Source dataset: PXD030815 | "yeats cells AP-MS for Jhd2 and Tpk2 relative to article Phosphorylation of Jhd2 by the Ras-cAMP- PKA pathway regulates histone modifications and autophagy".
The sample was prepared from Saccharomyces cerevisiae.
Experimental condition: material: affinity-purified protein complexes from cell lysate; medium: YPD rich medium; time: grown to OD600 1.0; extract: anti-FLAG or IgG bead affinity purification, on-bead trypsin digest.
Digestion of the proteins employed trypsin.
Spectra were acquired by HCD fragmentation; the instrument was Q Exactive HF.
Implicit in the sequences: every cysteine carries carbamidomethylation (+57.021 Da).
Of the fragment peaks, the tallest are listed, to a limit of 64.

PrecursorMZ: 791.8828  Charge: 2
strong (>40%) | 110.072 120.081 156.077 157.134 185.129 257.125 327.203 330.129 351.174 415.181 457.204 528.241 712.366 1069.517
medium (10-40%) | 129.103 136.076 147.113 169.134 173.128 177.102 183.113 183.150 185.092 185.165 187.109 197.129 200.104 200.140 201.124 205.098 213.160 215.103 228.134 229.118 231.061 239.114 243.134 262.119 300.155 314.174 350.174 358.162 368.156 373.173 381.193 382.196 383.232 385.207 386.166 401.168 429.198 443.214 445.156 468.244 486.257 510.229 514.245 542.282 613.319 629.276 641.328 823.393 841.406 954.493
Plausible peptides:
* LADDVDLEALAAETH, very strong, 99%
Chemical formula: C67H107N17O27 | Error: -0.7 ppm | Bonds covered: 13 of 14 | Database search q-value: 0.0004 | Protein match: Cell division control protein 48 (CDC48, P25694) | Taxon: Saccharomyces cerevisiae | Measured neutral mass: 1581.751 Da | Termini: one end was not made by the enzyme | Residues whose order the peaks leave open: L1-A2
Peak assignments:
156.077 y(1)
257.125 y(2)
386.166 y(3)
457.204 y(4)
528.241 y(5)
641.328 y(6)
712.366 y(7)
841.406 y(8)
954.493 y(9)
1069.517 y(10)
185.129 b(2)
300.155 b(3)
415.181 b(4)
514.245 b(5)
629.276 b(6)
239.114 y(2)-H2O
368.156 y(3)-H2O
510.229 y(5)-H2O
823.393 y(8)-H2O
157.134 a(2)
486.257 a(5)
187.109 int. DV-CO
201.124 int. DL-CO
215.103 int. DV
229.118 int. DL
231.061 int. DD
243.134 int. LE
314.174 int. LEA
327.203 int. ALAA
330.129 int. DDV
358.162 int. DLE
373.173 int. AAET
385.207 int. EALA
401.168 int. ADDV
429.198 int. DLEA
443.214 int. DVDL
445.156 int. DDVD
110.072 H immonium